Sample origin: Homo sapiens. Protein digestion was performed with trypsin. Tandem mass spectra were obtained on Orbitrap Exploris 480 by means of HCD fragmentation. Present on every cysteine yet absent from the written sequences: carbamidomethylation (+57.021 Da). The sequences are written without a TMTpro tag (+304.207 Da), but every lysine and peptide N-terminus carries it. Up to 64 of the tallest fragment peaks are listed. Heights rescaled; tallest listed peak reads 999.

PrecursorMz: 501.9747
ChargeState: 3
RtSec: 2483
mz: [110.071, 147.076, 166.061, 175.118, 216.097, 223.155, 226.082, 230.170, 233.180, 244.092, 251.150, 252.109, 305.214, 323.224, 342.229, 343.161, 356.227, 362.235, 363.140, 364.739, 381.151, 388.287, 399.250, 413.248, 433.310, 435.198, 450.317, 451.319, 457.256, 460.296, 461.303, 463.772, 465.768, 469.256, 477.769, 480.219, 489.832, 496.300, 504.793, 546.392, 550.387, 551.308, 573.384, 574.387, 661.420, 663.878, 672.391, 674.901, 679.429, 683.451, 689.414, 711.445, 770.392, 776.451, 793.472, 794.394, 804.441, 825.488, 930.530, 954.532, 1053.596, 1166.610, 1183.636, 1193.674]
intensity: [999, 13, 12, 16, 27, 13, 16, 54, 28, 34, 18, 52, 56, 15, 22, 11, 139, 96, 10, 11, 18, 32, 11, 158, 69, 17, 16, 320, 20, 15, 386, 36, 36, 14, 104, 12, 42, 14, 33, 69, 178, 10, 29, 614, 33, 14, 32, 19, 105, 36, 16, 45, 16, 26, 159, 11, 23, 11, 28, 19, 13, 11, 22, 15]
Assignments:
451.319 y1 +K
550.387 y2 +V
679.429 y3 +E
793.472 y4 +N
930.530 y5 +H
465.768 y5++
362.235 b1 +G
461.303 b2 +V
574.387 b3 +L
711.445 b4 +H
356.227 b4++
825.488 b5 +N
413.248 b5++
954.532 b6 +E
477.769 b6++
1053.596 b7 +V
661.420 y3-H2O
776.451 y4-NH3
457.256 y5-NH3++
469.256 b6-NH3++
433.310 a2
546.392 a3
683.451 a4
496.300 precursor-NH3+++
216.097 int. NE-CO
223.155 int. LH-CO
226.082 int. NE-H2O
244.092 int. NE
251.150 int. LH
252.109 int. HN
343.161 int. NEV
363.140 int. HNE-H2O
381.151 int. HNE
480.219 int. HNEV
110.071 H immonium
305.214 tag ion
ID: GVLHNEVK
Probability: 0.99
Modifications: only the fixed ones
Molecular formula: C55[13C]14H116N14[15N]4O18
Precursor mass error: -2.9 ppm
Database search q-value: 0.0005
Protein match: Proteoglycan 4 (PRG4, Q92954)
Protein's organism: Homo sapiens